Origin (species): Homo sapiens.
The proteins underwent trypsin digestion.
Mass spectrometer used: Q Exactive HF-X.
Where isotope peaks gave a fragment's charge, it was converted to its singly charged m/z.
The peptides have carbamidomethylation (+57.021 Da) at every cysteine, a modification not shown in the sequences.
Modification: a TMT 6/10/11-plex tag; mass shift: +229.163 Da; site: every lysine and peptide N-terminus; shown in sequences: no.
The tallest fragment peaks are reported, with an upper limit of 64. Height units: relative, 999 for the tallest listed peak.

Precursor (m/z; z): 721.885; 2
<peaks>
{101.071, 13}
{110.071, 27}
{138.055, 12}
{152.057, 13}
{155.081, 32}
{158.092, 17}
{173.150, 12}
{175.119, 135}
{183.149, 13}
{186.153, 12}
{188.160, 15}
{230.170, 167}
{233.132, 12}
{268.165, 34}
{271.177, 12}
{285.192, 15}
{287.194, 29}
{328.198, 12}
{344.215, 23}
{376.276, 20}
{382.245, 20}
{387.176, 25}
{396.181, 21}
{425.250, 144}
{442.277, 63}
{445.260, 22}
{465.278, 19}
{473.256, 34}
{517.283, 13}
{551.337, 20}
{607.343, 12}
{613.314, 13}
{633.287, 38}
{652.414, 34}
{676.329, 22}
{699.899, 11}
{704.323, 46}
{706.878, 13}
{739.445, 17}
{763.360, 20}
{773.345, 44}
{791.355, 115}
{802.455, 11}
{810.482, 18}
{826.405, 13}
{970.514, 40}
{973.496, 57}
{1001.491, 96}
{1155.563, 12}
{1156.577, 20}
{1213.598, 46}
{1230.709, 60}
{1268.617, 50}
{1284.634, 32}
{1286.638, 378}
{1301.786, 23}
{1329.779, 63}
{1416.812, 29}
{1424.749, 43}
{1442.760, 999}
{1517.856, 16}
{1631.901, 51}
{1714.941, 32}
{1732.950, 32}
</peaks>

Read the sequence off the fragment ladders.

The precursor m/z of 721.885 at charge 2+ translates to a neutral mass of 1441.755 Da.

y series, reading in from the C-terminus, initial value water plus a proton (19.018):
y1 175.119: +156.101 = R
y ion 442.277: +267.158 = an unassigned stretch
y ion 652.414: +210.137 = a mass that would fit L/I + P
y ion 739.445: +87.031 = S
y ion 810.482: +71.037 = A
y ion 970.514: +160.032 = C(+57.02)
y ion 1156.577: +186.063 = a mass that would fit W, or A + D, or E + G
From the final y ion to the full peptide (MH+): 286.19 = G with the terminal +229.16

Series: b; read from: N-terminus; start: a proton (1.007):
b1 287.194: +286.187 = G with the terminal +229.16
b2 344.215: +57.021 = G
b3 473.256: +129.041 = E
b4 633.287: +160.031 = C(+57.02)
b5 704.323: +71.036 = A
b6 791.355: +87.032 = S
b8 1001.491: +210.136 = a mass that would fit L/I + P
b10 1155.563: +154.072 = a mass that would fit G + P
What remains between the final b ion and the whole peptide (MH+, less water)? 269.19 = a mass that would fit L/I + R

Given the precursor mass, the b ion at 1155.563 and the y ion at 175.119 break bonds that are 113.09 apart: L/I

So far the sequence reads GGECAS[gap 210.136][gap 154.072]LR, with masses in place of the unread parts. Leu and Ile weigh the same, so both are written L.

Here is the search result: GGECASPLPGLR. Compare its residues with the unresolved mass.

Gap 210.136 -> PL (210.137)
Gap 154.072 -> PG (154.074)
Whole peptide: calculated 1441.755 Da, measured 1441.755.

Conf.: 99%
Assignments:
y1	175.119
y4	442.277
y6	652.414
y7	739.445
y8	810.482
y9	970.514
y11	1156.577
b1	287.194
b2	344.215
b3	473.256
b4	633.287
b5	704.323
b6	791.355
b8	1001.491
b10	1155.563
y1-17	158.092
y2-17	271.177
y3-17	328.198
y4-17	425.250
b6-18	773.345
a3	445.260
a5	676.329
a6	763.360
a8	973.496
p	1442.760
internal LPG	268.165
cleaved tag	230.170